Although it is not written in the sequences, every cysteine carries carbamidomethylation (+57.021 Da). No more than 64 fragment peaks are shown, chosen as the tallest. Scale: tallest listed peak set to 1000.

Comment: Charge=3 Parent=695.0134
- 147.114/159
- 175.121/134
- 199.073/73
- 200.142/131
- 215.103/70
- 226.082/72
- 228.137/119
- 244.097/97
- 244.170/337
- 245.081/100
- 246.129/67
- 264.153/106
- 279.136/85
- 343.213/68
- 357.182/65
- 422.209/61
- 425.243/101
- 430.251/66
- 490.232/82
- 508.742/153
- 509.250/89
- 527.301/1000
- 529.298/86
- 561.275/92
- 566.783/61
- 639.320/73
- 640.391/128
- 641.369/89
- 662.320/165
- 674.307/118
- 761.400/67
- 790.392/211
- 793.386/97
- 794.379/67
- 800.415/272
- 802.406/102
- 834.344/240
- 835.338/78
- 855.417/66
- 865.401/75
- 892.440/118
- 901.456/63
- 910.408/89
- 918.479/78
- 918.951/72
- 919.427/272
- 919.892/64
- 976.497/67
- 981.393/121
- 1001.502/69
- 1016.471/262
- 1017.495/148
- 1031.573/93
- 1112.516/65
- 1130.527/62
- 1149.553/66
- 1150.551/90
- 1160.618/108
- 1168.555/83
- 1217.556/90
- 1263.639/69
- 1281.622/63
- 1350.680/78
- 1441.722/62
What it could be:
#1 ENPVLDVVSNPEQTAGEER: fairly confident, 90%
PTMs: none; Matched intensity: 24%; Backbone bonds with an ion: 10 of 18; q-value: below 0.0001; From protein: TP53-binding protein 1 (TP53BP1, Q12888); Taxon: Homo sapiens; Precursor neutral mass: 2082.018 Da; Residues whose order the peaks leave open: E1-N2, P3-V8, G16-E18
Annotated peaks: y1 at 175.121 | b2-H2O at 226.082 | b2 at 244.097 | b4-H2O at 422.209 | y4 at 490.232 | y9++ at 508.742 | y5 at 561.275 | y6 at 662.320 | y7 at 790.392 | y8 at 919.427 | y9 at 1016.471 | y10-H2O at 1112.516 | y10 at 1130.527 | y11 at 1217.556

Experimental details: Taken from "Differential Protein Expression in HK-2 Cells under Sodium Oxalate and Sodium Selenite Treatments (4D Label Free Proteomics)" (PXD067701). The specimen is from Homo sapiens. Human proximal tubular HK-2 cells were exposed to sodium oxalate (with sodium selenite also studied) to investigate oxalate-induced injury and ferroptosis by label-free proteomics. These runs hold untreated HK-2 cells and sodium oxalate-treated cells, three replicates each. Sample conditions: strain: HK-2; material: cells. The digesting enzyme was trypsin. These are HCD spectra acquired on Q Exactive.